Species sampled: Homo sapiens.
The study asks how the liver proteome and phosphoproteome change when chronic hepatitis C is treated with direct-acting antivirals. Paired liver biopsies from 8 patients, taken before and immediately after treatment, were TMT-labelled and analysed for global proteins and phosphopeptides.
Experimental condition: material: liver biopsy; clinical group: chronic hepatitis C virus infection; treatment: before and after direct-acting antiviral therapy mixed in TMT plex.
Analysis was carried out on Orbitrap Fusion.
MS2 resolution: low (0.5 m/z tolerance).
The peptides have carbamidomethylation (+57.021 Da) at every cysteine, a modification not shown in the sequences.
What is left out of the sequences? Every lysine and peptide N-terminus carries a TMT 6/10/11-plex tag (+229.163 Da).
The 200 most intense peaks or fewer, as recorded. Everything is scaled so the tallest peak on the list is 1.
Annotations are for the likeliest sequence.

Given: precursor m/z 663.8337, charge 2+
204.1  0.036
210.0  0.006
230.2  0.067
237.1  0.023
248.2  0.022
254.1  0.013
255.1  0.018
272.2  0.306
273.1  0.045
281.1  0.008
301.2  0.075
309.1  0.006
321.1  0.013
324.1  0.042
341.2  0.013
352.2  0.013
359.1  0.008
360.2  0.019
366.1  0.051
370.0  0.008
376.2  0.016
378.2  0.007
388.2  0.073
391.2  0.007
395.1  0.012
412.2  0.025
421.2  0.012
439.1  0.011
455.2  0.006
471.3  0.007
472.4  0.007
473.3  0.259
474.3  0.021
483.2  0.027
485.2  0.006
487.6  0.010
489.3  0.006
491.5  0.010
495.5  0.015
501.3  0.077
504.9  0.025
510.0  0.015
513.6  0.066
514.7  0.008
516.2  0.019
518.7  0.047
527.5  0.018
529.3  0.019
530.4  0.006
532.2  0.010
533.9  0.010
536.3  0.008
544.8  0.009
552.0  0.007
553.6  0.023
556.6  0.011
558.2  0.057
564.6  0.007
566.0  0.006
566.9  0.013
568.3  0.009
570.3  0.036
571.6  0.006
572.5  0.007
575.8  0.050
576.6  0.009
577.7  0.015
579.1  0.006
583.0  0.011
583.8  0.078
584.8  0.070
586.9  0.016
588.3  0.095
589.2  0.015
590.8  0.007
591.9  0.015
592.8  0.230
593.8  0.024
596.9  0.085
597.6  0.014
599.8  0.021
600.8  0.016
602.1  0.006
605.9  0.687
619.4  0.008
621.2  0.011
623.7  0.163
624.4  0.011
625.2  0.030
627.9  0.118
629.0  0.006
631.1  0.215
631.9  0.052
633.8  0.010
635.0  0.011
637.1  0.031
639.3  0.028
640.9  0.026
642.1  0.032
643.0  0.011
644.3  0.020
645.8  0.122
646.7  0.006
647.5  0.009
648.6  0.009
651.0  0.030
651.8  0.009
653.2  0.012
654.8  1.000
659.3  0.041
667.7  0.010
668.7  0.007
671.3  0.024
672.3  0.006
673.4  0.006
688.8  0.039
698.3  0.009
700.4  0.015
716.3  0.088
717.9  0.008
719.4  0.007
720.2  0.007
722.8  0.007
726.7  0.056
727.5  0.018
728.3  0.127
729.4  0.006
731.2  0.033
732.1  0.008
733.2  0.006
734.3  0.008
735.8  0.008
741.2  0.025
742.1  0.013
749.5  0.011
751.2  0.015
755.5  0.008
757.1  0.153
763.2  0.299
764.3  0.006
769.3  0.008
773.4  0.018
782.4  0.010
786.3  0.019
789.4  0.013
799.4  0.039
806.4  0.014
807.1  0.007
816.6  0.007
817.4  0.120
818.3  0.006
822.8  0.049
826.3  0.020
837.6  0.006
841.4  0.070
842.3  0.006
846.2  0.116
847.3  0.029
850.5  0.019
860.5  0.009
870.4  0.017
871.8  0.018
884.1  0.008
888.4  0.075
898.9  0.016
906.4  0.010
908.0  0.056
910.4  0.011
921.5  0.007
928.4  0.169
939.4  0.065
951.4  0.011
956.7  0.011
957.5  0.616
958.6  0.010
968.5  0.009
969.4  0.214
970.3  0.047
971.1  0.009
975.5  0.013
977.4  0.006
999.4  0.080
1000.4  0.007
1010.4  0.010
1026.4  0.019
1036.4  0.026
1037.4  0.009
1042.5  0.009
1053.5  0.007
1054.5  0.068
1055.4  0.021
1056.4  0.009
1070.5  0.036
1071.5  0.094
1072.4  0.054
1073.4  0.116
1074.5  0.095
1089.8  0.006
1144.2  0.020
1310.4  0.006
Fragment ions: 272.2 -> y2+ | 301.2 -> b1+ | 388.2 -> b2+ | 412.2 -> y4-H3PO4+ | 473.3 -> a3+ | 483.2 -> b3-H2O+ | 501.3 -> b3+ | 558.2 -> b4+ | 570.3 -> y6-H3PO4+ | 654.8 -> p-H2O++ | 659.3 -> b5+ | 671.3 -> y7-H3PO4+ | 672.3 -> y7-H3PO4+ isotope | 716.3 -> b6+ | 728.3 -> y8-H3PO4+ | 729.4 -> y8-H3PO4+ isotope | 799.4 -> b7-H2O+ | 817.4 -> b7+ | 818.3 -> b7+ isotope | 841.4 -> y9-H3PO4+ | 842.3 -> y9-H3PO4+ isotope | 888.4 -> b8+ | 928.4 -> y10-H3PO4+ | 939.4 -> y9+ | 957.5 -> b9-H3PO4+ | 958.6 -> b9-H3PO4+ isotope | 1054.5 -> b10-H3PO4+
Possible identities:
  ASLGTGTAS(ph)PR (0.99)
Modified residues: phosphorylation on S9 | Formula: C49[13C]4H93N15[15N]O21P | Calculated mass: 1325.6543 Da | Mass error: -1.1 ppm | Intensity explained: 38% | From protein: Bridging integrator 2 (BIN2, Q9UBW5) | Location: 450-460 | Protein's organism: Homo sapiens | Neutral mass: 1325.653 Da